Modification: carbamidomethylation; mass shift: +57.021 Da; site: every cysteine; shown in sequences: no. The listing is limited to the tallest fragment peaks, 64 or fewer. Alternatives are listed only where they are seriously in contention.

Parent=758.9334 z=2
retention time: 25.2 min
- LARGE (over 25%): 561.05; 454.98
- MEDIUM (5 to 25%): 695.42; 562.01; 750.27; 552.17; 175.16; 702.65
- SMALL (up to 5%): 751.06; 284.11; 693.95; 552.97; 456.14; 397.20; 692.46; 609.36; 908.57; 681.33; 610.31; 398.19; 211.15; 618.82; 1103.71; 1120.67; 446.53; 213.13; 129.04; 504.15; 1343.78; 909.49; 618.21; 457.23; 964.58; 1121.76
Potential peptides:
- LPADPDAKPRPLAR (confident)
Elemental formula: C67H113N21O19 | Theoretical neutral mass: 1515.8522 Da | Mass error: +0.1 ppm | Cleavages seen: 5 of 13 | Neutral mass: 1515.852 Da | Residues the ladder does not order: A3-D4, P5-D6, A7-A13
Fragment ions: 175.16 -> y(1), 908.57 -> y(8), 454.98 -> y(8)²⁺, 561.05 -> y(10)²⁺, 702.65 -> y(13)²⁺, 211.15 -> b(2), 397.20 -> b(4), 609.36 -> b(6), 692.46 -> y(6)-NH3, 909.49 -> y(8) iso1

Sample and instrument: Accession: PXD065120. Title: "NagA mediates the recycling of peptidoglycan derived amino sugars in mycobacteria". The biological source of the sample is Mycolicibacterium smegmatis. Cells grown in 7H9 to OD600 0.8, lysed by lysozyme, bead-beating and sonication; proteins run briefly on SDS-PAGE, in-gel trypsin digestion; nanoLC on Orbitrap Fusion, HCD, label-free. Sample details: material: whole cells; medium: Middlebrook 7H9; time: mid-exponential phase (OD600 0.8); genotype: nagA deletion mutant. Proteins were subjected to digestion with trypsin. The mass spectrometer used for acquisition was Orbitrap Fusion. MS2 resolution: low (0.5 m/z tolerance).